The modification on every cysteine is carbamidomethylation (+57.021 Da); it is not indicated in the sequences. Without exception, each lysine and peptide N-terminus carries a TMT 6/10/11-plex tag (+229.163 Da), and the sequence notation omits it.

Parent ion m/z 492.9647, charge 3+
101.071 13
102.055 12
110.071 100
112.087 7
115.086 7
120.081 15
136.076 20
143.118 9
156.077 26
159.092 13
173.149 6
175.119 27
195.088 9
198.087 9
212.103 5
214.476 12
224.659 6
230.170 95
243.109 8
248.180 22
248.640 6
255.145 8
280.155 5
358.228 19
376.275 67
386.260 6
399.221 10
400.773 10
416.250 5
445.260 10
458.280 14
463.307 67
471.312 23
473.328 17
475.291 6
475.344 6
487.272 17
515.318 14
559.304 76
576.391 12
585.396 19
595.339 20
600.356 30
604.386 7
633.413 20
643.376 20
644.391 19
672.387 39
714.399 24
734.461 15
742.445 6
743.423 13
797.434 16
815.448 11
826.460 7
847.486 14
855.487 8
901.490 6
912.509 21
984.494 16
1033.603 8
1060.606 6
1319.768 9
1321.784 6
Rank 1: QSNLATGLSK (very high, 99%)
PTMs: only the fixed ones; Chemical formula: C58[13C]8H115N15[15N]2O20; Calculated mass: 1475.8713 Da; Intensity explained: 41%; Backbone bonds with an ion: 9 of 9; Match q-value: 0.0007; Source protein: SH3 domain-containing protein 19 (SH3D19, Q5HYK7); Location: 377-386; Organism: Homo sapiens; Neutral mass: 1475.872 Da
Ion assignments: immonium Q = 101.071 | tag ion = 230.170 | b1 = 358.228 | y1 = 376.275 | b2 = 445.260 | y2 = 463.307 | b3 = 559.304 | y3 = 576.391 | y4 = 633.413 | a4 = 644.391 | b4 = 672.387 | y5 = 734.461 | b5 = 743.423 | b6-H2O = 826.460 | b7 = 901.490

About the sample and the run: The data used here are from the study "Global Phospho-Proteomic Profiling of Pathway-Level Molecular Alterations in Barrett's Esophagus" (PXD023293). Organism: Homo sapiens. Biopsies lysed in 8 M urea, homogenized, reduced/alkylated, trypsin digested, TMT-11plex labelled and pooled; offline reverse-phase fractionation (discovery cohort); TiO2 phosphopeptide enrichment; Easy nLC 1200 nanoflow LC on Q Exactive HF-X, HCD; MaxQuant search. Experimental condition: material: esophageal biopsy; multiplexed: Barrett's esophagus, paired adjacent normal and non-Barrett's control biopsies. Digest: trypsin. For these measurements the instrument was Q Exactive HF-X. The software merged each recognised isotope cluster into one peak at charge 1.